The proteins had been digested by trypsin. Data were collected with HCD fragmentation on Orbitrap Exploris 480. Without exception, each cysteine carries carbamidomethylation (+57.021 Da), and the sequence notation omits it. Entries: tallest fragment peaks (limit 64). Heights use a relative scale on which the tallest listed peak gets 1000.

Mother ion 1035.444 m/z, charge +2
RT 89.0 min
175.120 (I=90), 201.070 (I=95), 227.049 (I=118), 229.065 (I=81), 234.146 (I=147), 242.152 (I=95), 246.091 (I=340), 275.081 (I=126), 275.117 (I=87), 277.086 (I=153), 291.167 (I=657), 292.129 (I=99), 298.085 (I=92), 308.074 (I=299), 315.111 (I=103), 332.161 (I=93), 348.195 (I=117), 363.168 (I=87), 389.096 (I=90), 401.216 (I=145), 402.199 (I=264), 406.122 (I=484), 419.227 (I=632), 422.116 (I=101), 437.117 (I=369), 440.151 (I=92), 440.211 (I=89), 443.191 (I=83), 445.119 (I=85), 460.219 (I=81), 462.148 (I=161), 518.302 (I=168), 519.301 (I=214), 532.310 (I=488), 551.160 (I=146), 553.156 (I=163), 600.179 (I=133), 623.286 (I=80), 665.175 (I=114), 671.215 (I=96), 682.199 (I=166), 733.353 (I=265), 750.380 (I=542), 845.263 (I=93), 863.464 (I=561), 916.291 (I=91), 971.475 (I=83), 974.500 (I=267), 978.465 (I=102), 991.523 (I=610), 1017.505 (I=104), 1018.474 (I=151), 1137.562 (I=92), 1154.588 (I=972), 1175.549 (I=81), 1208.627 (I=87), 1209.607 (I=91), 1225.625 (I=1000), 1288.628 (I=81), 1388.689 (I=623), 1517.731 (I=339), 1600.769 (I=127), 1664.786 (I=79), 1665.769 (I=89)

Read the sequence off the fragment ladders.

Neutral precursor mass: 2068.873 Da, from m/z 1035.444 at charge 2+.

The y series goes from the C-terminus, and its starting value is water plus a proton (19.018):
y2 234.146: +215.128 = a gap that may be K + S (this step gives no order)
y3 291.167: +57.021 = G
y4 419.227: +128.060 = Q
y5 532.310: +113.083 = L/I
y ion 750.380: +218.070 = a gap that may be A + M(+15.99), or M + S (this step gives no order)
y ion 863.464: +113.084 = L/I
y ion 991.523: +128.059 = Q
y ion 1154.588: +163.065 = Y
y ion 1225.625: +71.037 = A
y ion 1388.689: +163.064 = Y
y ion 1517.731: +129.042 = E
MH+ minus the last y ion: 552.15 = a stretch of undetermined residues

b ladder (N-terminus first), start = proton (1.007):
b2 246.091: +245.084 = a gap that may be M + N (this step gives no order)
b3 406.122: +160.031 = C(+57.02)
b4 553.156: +147.034 = M(+15.99)
b5 682.199: +129.043 = E
b6 845.263: +163.064 = Y

These steps get as far as [245.084]CM[Oxidation]EYAYQL[218.070]LQG[215.128], leaving the gaps open. Read L as L or I.

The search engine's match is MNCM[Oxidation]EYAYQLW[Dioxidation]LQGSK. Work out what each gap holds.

- MN: calculated 245.083, observed 245.084
- W[Dioxidation]: calculated 218.069, observed 218.070
- SK: calculated 215.127, observed 215.128
Peptide mass: 2068.869 Da (calculated).

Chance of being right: 0.90
Matched peaks: 234.15 -> y2 | 291.17 -> y3 | 419.23 -> y4 | 532.31 -> y5 | 750.38 -> y6 | 863.46 -> y7 | 991.52 -> y8 | 1154.59 -> y9 | 1225.63 -> y10 | 1388.69 -> y11 | 1517.73 -> y12 | 246.09 -> b2 | 406.12 -> b3 | 553.16 -> b4 | 682.20 -> b5 | 845.26 -> b6 | 401.22 -> y4-H2O | 402.20 -> y4-NH3 | 733.35 -> y6-NH3 | 974.50 -> y8-NH3 | 1137.56 -> y9-NH3 | 1600.77 -> y13-CH4SO | 229.07 -> b2-NH3 | 389.10 -> b3-NH3 | 665.18 -> b5-NH3 | 242.15 -> int. QL | 275.08 -> int. NC | 277.09 -> int. M[Oxidation]E | 292.13 -> int. YQ | 308.07 -> int. CM[Oxidation] | 332.16 -> int. LW[Dioxidation] | 363.17 -> int. AYQ | 422.12 -> int. NCM[Oxidation] | 437.12 -> int. CM[Oxidation]E | 440.15 -> int. M[Oxidation]EY | 460.22 -> int. QLW[Dioxidation] | 551.16 -> int. NCM[Oxidation]E | 600.18 -> int. CM[Oxidation]EY | 623.29 -> int. YQLW[Dioxidation]